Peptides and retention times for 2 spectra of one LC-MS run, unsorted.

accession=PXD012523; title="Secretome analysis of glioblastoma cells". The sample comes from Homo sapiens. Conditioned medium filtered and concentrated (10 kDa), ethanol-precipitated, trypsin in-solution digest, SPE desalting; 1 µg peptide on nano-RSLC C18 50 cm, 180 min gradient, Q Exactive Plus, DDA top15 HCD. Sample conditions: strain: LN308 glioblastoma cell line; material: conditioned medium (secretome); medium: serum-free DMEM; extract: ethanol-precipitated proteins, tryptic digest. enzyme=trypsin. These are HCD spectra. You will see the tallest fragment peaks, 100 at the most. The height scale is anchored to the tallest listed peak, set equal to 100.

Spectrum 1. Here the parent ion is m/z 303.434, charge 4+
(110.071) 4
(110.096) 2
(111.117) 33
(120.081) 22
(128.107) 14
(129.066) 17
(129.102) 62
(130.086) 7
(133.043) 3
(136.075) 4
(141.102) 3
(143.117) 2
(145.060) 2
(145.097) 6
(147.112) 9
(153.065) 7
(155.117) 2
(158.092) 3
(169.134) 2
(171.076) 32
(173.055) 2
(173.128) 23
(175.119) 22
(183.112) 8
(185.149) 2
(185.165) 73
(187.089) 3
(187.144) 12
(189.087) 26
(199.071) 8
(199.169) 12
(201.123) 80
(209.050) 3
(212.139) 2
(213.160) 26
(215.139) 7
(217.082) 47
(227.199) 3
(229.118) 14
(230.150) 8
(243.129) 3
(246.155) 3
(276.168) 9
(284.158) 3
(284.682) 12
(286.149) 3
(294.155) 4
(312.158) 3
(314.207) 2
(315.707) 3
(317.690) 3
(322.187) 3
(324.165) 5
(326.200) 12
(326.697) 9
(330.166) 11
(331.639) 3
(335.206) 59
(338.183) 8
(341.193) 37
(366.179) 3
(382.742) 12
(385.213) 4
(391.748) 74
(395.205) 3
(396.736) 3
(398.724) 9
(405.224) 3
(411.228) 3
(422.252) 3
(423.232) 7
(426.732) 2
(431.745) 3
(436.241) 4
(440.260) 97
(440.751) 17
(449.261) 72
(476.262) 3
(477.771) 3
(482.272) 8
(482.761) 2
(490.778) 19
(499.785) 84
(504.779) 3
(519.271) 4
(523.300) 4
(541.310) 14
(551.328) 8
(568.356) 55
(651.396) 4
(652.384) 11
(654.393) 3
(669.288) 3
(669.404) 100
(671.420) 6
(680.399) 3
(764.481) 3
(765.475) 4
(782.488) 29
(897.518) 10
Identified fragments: 110.071: Imm-H, 129.102: y1-H2O, 130.086: y1-NH3, 147.112: y1, 173.128: int. VT-CO, 183.112: int. VT-H2O, 185.165: a2, 187.144: int. LT-CO, 189.087: int. TD-CO, 199.071: int. TD-H2O, 201.123: int. VT, 212.139: int. TK-H2O, 213.160: b2, 215.139: int. LT, 217.082: int. TD, 229.118: int. DL, 230.150: int. TK, 276.168: y4-NH3²⁺, 284.682: y4²⁺, 294.155: int. VH[Carbamidomethyl], 314.207: b3, 324.165: y2-NH3, 326.200: y5-H2O²⁺, 330.166: int. TDL, 335.206: y5²⁺, 341.193: y2, 382.742: y6-H2O²⁺, 391.748: y6²⁺, 411.228: b4-H2O, 422.252: y3-H2O, 423.232: y3-NH3, 440.260: y3, 440.751: y7-NH3²⁺, 449.261: y7²⁺, 490.778: y8-H2O²⁺, 499.785: y8²⁺, 523.300: int. TKVH[Carbamidomethyl], 551.328: y4-NH3, 568.356: y4, 651.396: y5-H2O, 652.384: y5-NH3, 669.404: y5, 764.481: y6-H2O, 782.488: y6, 897.518: y7
Peptide candidates:
1. LVTDLTKVH[Carbamidomethyl]K - 90%
RT: 21.4 min

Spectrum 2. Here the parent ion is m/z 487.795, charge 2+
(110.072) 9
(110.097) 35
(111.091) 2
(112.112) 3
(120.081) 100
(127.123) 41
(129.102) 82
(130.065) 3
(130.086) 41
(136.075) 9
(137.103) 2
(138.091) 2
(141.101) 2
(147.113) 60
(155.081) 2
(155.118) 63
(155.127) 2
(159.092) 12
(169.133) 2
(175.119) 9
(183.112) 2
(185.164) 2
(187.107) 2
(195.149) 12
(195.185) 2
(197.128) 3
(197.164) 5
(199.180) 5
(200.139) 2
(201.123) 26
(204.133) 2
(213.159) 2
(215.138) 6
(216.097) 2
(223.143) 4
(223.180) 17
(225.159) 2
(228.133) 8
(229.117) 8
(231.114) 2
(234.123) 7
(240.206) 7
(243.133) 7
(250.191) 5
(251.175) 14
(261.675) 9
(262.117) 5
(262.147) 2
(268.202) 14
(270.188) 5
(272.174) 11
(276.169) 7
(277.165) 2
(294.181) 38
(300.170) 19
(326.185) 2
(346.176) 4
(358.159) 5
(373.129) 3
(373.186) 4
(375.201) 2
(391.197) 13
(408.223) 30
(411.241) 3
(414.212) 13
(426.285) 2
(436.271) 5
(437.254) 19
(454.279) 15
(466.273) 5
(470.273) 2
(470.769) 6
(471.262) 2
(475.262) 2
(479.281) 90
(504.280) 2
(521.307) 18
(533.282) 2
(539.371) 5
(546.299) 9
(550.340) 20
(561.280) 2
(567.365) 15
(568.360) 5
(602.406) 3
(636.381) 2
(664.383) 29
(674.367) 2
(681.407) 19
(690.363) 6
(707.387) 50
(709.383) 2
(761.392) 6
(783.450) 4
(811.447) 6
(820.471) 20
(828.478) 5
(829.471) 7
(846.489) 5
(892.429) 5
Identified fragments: 120.081: Imm-F, 127.123: a1, 129.102: y1-H2O, 130.086: y1-NH3, 147.113: y1, 155.118: b1, 159.092: Imm-W, 200.139: int. IN-CO, 228.133: int. IN, 234.123: int. NF-CO, 240.206: a2, 250.191: b2-H2O, 251.175: b2-NH3, 262.117: int. NF, 268.202: b2, 272.174: int. LW-CO, 276.169: y2-H2O, 294.181: y2, 300.170: int. LW, 375.201: int. INF, 391.197: y3-NH3, 408.223: y3, 414.212: int. WIN, 426.285: a3, 436.271: b3-H2O, 437.254: b3-NH3, 454.279: b3, 479.281: parent-NH3²⁺, 504.280: y4-NH3, 521.307: y4, 539.371: a4, 550.340: b4-NH3, 561.280: int. WINF, 567.365: b4, 664.383: b5-NH3, 681.407: b5, 690.363: y5-NH3, 707.387: y5, 811.447: b6-NH3, 820.471: y6, 828.478: b6
Peptide candidates:
1. [Delta:H(2)C(2)]-KLWINFK - 90%
RT: 80.3 min